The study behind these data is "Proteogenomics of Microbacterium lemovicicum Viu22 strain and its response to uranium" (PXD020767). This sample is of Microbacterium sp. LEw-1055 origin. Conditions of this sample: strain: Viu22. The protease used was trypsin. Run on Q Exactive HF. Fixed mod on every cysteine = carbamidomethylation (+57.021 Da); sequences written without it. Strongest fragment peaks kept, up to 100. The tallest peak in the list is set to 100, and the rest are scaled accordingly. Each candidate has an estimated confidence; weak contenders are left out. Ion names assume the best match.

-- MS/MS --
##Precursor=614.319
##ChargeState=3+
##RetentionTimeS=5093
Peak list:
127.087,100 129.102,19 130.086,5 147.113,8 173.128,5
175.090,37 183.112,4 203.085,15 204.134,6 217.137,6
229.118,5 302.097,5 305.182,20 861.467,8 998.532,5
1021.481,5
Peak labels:
  147.113 y1
  204.134 y2
  305.182 y3
  861.467 y9
  998.532 y10
  203.085 b2
  129.102 y1-H2O
  130.086 y1-NH3
  175.090 a2
  229.118 int. LD
  302.097 int. DEG
Best candidate: AMLDEGLLHGDALTVTGK
Chance of being right: 90%
PTMs: none; Monoisotopic mass: 1839.9400 Da; Cleavages seen: 6 of 17; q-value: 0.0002; Observed mass: 1839.935 Da; Stretches of unproven order: A1-M2, L3-L8, G10-V15